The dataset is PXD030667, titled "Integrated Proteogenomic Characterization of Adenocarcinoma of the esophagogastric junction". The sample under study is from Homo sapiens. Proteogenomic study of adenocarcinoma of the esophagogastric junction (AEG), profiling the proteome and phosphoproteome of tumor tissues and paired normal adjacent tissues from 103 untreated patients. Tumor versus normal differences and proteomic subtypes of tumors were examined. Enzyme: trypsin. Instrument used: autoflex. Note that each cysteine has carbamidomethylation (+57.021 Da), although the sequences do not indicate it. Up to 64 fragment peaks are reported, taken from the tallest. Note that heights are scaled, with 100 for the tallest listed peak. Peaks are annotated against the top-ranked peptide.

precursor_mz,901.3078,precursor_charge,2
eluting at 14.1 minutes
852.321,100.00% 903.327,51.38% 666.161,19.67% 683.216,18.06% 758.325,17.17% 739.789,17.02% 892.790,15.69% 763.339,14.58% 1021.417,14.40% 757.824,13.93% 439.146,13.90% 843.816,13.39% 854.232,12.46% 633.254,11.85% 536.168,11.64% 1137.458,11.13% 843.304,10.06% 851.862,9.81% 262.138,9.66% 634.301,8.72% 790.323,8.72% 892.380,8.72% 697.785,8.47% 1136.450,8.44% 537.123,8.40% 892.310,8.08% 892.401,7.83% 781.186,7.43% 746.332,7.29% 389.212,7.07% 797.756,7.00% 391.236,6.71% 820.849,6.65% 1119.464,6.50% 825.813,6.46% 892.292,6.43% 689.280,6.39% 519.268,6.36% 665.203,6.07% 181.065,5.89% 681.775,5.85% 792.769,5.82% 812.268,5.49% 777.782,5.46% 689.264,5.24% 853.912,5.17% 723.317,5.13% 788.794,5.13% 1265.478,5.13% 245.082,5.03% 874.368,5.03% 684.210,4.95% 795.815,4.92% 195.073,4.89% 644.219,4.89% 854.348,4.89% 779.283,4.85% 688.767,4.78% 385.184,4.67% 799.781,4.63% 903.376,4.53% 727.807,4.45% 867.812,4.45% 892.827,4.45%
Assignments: 262.138 -> y2 | 519.268 -> y4 | 634.301 -> y5 | 763.339 -> y6 | 892.380 -> y7 | 1021.417 -> y8 | 1136.450 -> y9 | 1265.478 -> y10 | 633.254 -> y10++ | 537.123 -> b4 | 666.161 -> b5 | 781.186 -> b6 | 874.368 -> y7-H2O | 688.767 -> y11-H2O++ | 689.264 -> y11-NH3++ | 779.283 -> y12-H2O++ | 439.146 -> b4-H3PO4 | 683.216 -> b6-H3PO4 | 852.321 -> precursor-H3PO4++ | 892.310 -> precursor-H2O++ | 892.790 -> precursor-NH3++ | 1137.458 -> y9 13C
Sequence: (-17.03)-QDT(+79.97)EEDEEEDEKDK, probability 0.98
Error: -4.9 ppm
Bonds covered: 8 of 13
Source protein: Nuclear migration protein nudC (NUDC, Q9Y266)
Protein positions: 143-156
Species: Homo sapiens